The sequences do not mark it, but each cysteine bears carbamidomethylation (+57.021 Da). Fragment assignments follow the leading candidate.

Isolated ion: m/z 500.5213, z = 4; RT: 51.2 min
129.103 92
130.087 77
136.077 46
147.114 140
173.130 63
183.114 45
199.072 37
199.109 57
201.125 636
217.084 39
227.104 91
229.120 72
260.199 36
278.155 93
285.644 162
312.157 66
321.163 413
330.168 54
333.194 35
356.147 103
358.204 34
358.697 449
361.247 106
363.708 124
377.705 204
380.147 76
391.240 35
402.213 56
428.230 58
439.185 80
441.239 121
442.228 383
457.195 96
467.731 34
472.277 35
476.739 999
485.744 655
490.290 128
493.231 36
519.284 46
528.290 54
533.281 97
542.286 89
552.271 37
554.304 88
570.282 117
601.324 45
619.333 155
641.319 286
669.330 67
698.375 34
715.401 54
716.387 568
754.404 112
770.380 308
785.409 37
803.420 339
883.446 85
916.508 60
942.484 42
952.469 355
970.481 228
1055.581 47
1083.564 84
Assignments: 147.114 [y1]; 260.199 [y2]; 361.247 [y3]; 490.290 [y4]; 619.333 [y5]; 716.387 [y6]; 358.697 [y6²⁺]; 803.420 [y7]; 402.213 [y7²⁺]; 916.508 [y8]; 715.401 [y13²⁺]; 441.239 [b3]; 570.282 [b4]; 285.644 [b4²⁺]; 641.319 [b5]; 321.163 [b5²⁺]; 754.404 [b6]; 377.705 [b6²⁺]; 883.446 [b7]; 442.228 [b7²⁺]; 970.481 [b8]; 485.744 [b8²⁺]; 1083.564 [b9]; 542.286 [b9²⁺]; 129.103 [y1-H2O]; 130.087 [y1-NH3]; 472.277 [y4-H2O]; 601.324 [y5-H2O]; 698.375 [y6-H2O]; 785.409 [y7-H2O]; 552.271 [b4-H2O]; 312.157 [b5-H2O²⁺]; 952.469 [b8-H2O]; 476.739 [b8-H2O²⁺]; 533.281 [b9-H2O²⁺]; 942.484 [a8]; 173.130 [int. SI-CO]; 183.114 [int. SI-H2O]; 199.072 [int. ES-H2O]; 199.109 [int. PQ[+0.9840]-CO]; 201.125 [int. SI]; 217.084 [int. ES]; 227.104 [int. PQ[+0.9840]]; 330.168 [int. LES]; 356.147 [int. PQ[+0.9840]E]; 457.195 [int. PQ[+0.9840]ET]
Assignment: RFHEALESILSPQ[+0.9840]ETLK, probability 0.99
Mods: deamidation on Q13
Molecular formula: C89H143N23O29
Theoretical neutral mass: 1998.0422 Da
Mass error: +6.9 ppm
Bonds covered: 14 of 16
From protein: Mitochondrial genome maintenance exonuclease 1 (MGME1, Q9BQP7)
Protein positions: 178-194
Taxon: Homo sapiens

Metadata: The sample derives from Homo sapiens. The protease here was trypsin. Fragmented by HCD.